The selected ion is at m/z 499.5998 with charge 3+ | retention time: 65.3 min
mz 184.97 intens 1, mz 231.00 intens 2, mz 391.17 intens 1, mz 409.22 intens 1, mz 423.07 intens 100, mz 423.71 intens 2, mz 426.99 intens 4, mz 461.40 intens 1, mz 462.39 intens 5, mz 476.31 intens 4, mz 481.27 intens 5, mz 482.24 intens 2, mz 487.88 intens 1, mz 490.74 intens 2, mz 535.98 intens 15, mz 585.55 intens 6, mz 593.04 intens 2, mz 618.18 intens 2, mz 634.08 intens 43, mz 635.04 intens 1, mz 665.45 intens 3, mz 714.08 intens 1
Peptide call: DDPVFAAILHSGVR
Posterior probability: 90%
Alternative assignments: none found
Molecular formula: C67H105N19O20
Mass error: -0.5 ppm
Explained intensity: 84%
Backbone bonds with an ion: 4 of 13
Order taken from the database: A6-R14
Annotation:
mz 184.97 intens 1 = n/a, mz 231.00 intens 2 = b2, mz 391.17 intens 1 = n/a, mz 409.22 intens 1 = n/a, mz 423.07 intens 100 = y12(3+), mz 423.71 intens 2 = n/a, mz 426.99 intens 4 = n/a, mz 461.40 intens 1 = n/a, mz 462.39 intens 5 = y9(2+), mz 476.31 intens 4 = n/a, mz 481.27 intens 5 = n/a, mz 482.24 intens 2 = n/a, mz 487.88 intens 1 = n/a, mz 490.74 intens 2 = n/a, mz 535.98 intens 15 = y10(2+), mz 585.55 intens 6 = y11(2+), mz 593.04 intens 2 = n/a, mz 618.18 intens 2 = n/a, mz 634.08 intens 43 = y12(2+), mz 635.04 intens 1 = n/a, mz 665.45 intens 3 = n/a, mz 714.08 intens 1 = n/a

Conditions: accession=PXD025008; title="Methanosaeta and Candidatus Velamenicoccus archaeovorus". Experimental condition: run type: fraction series; organism: Methanosaeta and Candidatus Velamenicoccus archaeovorus (enrichment culture); material: cells; medium: methanogenic medium with limonene as carbon source; extract: 10 000 S pellet (10kS cells); fraction: gel slice 01. Proteins were digested with trypsin. These are CID spectra acquired on LTQ Orbitrap Velos. The fragment scans are low resolution (about ±0.5 m/z).